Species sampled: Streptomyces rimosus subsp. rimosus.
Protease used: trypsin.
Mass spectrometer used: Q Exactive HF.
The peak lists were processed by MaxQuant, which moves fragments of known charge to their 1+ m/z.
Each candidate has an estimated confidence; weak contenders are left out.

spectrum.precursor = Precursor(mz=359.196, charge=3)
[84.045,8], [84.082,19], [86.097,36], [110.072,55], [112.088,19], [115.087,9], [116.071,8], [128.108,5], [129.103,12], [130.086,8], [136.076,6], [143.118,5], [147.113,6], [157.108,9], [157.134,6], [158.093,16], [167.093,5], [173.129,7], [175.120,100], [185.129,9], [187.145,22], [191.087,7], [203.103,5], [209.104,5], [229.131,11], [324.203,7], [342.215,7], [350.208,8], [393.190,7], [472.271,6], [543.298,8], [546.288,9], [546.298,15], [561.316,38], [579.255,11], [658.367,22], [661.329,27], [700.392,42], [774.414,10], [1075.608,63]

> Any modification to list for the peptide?
No, none to report.

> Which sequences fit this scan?
VTTIDQDRK
Estimated confidence: 99%

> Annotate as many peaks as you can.
147.11: y1
546.30: y4
661.33: y5
774.41: y6
129.10: y1-H2O
130.09: y1-NH3
173.13: a2
84.05: imm. Q-NH3
84.08: imm. K-NH3
86.10: imm. L/I
112.09: imm. R-NH3

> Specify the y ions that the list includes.
y1, y4, y5 and y6.

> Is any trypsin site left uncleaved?
1, located after R8.

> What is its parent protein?
NADH dehydrogenase-like protein (SRIMR7_24625, A0ABY3Z4U6), residues 64 to 72.

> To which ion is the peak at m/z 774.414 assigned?
Peak m/z 774.414 -> y6: the last 6 residues (IDQDRK), charge 1+.